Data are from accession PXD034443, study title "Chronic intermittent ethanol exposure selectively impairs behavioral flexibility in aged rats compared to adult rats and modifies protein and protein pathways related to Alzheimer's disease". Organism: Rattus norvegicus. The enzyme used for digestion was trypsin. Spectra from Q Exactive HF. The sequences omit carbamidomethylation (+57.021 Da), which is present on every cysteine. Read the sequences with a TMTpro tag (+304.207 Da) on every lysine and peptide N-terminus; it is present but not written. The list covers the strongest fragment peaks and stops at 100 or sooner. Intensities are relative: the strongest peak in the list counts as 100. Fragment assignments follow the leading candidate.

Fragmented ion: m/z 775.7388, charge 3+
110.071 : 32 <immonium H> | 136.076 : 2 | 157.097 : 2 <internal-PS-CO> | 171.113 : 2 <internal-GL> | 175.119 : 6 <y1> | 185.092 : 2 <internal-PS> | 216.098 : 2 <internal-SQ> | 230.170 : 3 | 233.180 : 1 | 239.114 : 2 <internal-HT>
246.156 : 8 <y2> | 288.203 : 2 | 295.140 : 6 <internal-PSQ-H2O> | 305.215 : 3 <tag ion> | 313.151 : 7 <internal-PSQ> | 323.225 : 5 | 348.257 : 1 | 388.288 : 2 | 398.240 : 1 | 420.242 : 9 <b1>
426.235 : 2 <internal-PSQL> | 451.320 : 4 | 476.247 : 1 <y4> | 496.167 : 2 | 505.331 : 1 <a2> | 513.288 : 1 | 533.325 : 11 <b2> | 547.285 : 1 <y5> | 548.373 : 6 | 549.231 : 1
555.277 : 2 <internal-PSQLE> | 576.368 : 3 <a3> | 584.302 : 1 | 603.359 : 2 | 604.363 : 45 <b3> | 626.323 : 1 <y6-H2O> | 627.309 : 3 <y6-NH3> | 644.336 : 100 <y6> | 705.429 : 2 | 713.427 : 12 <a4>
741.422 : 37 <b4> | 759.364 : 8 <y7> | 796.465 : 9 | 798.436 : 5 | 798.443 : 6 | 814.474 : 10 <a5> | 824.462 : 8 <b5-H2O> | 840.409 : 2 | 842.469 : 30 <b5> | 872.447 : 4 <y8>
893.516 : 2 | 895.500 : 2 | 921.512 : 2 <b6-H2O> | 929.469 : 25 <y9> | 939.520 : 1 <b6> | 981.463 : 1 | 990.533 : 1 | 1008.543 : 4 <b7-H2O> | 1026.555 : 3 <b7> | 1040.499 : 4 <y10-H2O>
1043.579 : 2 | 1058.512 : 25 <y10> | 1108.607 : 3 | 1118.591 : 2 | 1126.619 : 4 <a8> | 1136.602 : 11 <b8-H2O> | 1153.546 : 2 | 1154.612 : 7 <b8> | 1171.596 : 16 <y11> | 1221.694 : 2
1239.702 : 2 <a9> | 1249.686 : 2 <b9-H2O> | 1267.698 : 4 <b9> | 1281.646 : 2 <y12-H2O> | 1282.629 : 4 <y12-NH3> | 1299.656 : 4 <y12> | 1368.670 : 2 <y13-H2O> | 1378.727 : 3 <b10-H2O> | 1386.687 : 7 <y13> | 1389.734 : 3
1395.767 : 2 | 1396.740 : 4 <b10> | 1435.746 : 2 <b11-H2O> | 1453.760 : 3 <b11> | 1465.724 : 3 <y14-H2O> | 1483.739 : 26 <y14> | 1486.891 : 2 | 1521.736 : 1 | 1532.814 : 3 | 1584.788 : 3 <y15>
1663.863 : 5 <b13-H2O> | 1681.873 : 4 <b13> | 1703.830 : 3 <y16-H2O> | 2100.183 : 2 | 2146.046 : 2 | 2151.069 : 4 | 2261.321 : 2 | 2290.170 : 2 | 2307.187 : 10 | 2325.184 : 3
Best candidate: DLAHTPSQLEGLDPATEAR
P(correct): 0.99
Modifications: only the fixed ones | Molecular formula: C93[13C]7H162N26[15N]2O35 | Precursor error: +0.5 ppm | Bond coverage: 17 of 18 | Protein match: Cyclin-K (Ccnk, A1L1L5) | Precursor neutral mass: 2324.195 Da | Stretches of unproven order: T16-E17